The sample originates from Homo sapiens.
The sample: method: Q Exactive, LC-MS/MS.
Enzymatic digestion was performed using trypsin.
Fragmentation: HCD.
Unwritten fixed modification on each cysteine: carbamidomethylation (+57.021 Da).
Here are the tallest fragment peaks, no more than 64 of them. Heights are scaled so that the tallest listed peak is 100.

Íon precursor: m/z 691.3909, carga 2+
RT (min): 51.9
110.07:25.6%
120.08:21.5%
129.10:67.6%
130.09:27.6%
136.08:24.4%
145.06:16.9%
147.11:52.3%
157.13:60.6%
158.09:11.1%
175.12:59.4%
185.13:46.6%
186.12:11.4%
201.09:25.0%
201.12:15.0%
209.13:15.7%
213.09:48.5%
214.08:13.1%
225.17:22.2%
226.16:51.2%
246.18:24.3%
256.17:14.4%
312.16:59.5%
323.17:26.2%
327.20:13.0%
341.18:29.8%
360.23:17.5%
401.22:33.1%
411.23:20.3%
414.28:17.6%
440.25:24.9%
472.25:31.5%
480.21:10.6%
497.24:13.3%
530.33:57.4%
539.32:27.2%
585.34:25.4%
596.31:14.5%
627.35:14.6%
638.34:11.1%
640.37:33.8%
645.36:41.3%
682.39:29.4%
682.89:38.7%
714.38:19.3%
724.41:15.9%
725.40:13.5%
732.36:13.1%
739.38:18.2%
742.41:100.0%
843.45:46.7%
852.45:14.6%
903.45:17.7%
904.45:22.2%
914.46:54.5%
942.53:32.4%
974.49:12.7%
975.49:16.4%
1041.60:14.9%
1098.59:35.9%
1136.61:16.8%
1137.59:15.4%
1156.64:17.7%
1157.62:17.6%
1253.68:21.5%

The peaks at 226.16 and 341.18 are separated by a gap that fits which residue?
Gap 115.02: aspartate (D), residue mass 115.03.

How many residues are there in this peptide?
13 amino acid residues.

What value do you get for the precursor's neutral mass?
That works out to 1380.767 Da: (m/z − 1.00728) × 2.

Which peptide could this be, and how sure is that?
KPDVVTPN[Deamidated]GLNVK
Reliability: 99%

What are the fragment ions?
y_1 = 147.11; y_2 = 246.18; y_3 = 360.23; y_5 = 530.33; y_6 = 645.36; y_7 = 742.41; y_9 = 942.53; y_10 = 1041.60; y_12 = 1253.68; y_12^2+ = 627.35; b_2 = 226.16; b_3 = 341.18; b_4 = 440.25; b_5 = 539.32; b_6 = 640.37; b_8 = 852.45; b_11 = 1136.61; y_1-H2O = 129.10; y_1-NH3 = 130.09; b_2-NH3 = 209.13; b_3-H2O = 323.17; prec-H2O^2+ = 682.39; internal VT = 201.12; internal PD = 213.09; internal PDV = 312.16; internal LNV = 327.20; internal PDVV = 411.23; internal PN[Deamidated]GLN = 497.24; internal PN[Deamidated]GLNV = 596.31; prec-H2O^2+ 13C = 682.89